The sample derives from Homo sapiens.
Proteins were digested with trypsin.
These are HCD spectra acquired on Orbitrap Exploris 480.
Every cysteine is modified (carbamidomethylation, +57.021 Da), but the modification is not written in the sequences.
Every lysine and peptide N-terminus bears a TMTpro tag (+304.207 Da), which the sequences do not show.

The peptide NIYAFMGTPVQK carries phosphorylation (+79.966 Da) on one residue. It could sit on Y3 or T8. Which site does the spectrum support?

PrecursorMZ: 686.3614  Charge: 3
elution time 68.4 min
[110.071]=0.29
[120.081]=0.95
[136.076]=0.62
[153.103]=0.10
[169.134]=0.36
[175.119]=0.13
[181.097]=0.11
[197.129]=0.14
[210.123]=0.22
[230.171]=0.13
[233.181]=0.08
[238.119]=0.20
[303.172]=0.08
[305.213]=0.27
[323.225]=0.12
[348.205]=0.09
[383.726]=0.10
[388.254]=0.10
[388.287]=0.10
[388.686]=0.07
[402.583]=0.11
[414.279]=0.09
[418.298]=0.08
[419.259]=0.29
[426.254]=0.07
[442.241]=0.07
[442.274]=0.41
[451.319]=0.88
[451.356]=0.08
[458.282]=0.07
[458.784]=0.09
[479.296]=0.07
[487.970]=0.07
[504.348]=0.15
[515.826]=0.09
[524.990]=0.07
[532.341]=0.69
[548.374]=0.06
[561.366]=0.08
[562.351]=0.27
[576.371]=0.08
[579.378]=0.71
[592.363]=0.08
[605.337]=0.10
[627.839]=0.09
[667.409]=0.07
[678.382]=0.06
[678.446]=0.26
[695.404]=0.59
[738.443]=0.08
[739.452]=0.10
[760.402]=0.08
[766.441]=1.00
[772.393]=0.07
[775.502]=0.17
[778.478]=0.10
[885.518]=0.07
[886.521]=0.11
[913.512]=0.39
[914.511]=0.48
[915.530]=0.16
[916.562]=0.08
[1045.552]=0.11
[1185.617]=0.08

With the modification on T8 there is a fit to b3 at 695.404, b4 at 766.441 and b5 at 913.512; with it on Y3 there is not. T8 bears the modification, and the peptide is NIYAFMGT(ph)PVQK.

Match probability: 99%
Peak assignments: y1 451.319 | y2 579.378 | y3 678.446 | y4 775.502 | y4^2+ 388.254 | b1 419.259 | b2 532.341 | b3 695.404 | b4 766.441 | b5 913.512 | y2-18 561.366 | y2-17 562.351 | y6-98^2+ 458.282 | b3-17 678.382 | a2 504.348 | a3 667.409 | a4 738.443 | a5 885.518 | int. PV-28 169.134 | int. PV 197.129 | imm. F 120.081 | imm. Y 136.076 | cleaved tag 305.213